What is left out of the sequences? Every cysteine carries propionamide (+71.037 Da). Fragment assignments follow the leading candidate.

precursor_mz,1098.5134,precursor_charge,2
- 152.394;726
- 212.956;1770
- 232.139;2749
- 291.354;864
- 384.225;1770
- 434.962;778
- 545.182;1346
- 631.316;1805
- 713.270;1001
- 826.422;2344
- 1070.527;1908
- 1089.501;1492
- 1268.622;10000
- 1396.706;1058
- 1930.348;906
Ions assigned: 1268.622 -> y12, 232.139 -> y2, 826.422 -> y16^2, 1070.527 -> y10, 631.316 -> y6, 384.225 -> int PASK, 1089.501 -> prec-H2O^2, 545.182 -> b5, 1396.706 -> y13, 713.270 -> b7
Possible identities:
#1 [Acetyl]-SGDENPASKPTPVQDVQGDGR 90%
PTMs: acetylation on the N-terminus; Share of listed intensity explained: 83%; Backbone bonds with an ion: 7 of 20; From protein: Platelet-activating factor acetylhydrolase IB subunit alpha1 (PAFAH1B3, Q29460); Species: Bos taurus; Order taken from the database: S1-N5, P6-A7, P10-T11, P12-D15, V16-D19, G20-R21

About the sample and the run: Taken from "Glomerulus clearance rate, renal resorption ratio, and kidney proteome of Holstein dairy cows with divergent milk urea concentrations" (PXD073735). The sample material stems from Bos taurus. Sample conditions: strain: German Holstein; material: kidney cortex and medulla; medium: total mixed ration, 15% crude protein. Enzyme used for proteolysis: trypsin. Acquisition was done on Q Exactive HF.